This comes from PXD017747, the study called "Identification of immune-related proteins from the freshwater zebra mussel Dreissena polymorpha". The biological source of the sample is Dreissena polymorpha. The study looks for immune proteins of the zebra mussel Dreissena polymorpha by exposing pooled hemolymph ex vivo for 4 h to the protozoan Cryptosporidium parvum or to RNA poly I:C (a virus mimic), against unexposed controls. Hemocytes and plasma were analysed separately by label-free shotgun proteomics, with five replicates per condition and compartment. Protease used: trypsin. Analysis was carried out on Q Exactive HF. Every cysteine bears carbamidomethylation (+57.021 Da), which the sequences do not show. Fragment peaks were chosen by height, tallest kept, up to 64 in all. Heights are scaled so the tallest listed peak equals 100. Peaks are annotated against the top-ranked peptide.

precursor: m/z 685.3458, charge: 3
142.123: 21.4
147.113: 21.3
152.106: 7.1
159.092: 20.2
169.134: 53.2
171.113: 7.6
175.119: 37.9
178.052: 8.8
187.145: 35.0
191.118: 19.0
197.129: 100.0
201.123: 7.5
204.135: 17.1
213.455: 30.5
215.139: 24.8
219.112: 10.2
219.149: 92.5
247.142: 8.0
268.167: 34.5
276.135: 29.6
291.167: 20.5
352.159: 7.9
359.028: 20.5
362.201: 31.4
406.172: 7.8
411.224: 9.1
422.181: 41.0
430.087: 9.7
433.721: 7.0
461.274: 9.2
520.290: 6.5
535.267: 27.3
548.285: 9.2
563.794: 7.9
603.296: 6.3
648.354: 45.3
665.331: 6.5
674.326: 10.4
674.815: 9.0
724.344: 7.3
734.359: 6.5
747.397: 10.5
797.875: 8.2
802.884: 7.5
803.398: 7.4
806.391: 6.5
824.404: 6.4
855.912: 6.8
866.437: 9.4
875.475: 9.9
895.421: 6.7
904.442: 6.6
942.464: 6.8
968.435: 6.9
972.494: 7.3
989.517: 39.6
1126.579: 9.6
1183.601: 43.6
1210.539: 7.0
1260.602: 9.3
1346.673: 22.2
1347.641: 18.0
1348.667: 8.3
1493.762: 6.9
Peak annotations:
- 175.119: y1
- 422.181: y3
- 535.267: y4
- 648.354: y5
- 875.475: y7
- 989.517: y8
- 1126.579: y9
- 563.794: y9++
- 1183.601: y10
- 1346.673: y11
- 215.139: b2
- 972.494: y8-NH3
- 665.331: y11-NH3++
- 802.884: y13-NH3++
- 197.129: b2-H2O
- 268.167: b3-H2O
- 187.145: a2
- 191.118: internal AF-CO
- 201.123: internal IS
- 219.112: internal AF
- 276.135: internal FQ
Interpretation: LTAFQFYGHNQVLISCR [confident, 99%]
Mods: only the fixed ones
Chemical formula: C93H140N26O25S
Error: -2.3 ppm
Share of listed intensity explained: 49%
Source protein: ZP domain-containing protein (DPMN_046899, A0A9D4I2N2)
Protein's organism: Dreissena polymorpha
Order not fixed by the main ion series: L1-T2, A3-F6, Q11-V12, S15-C16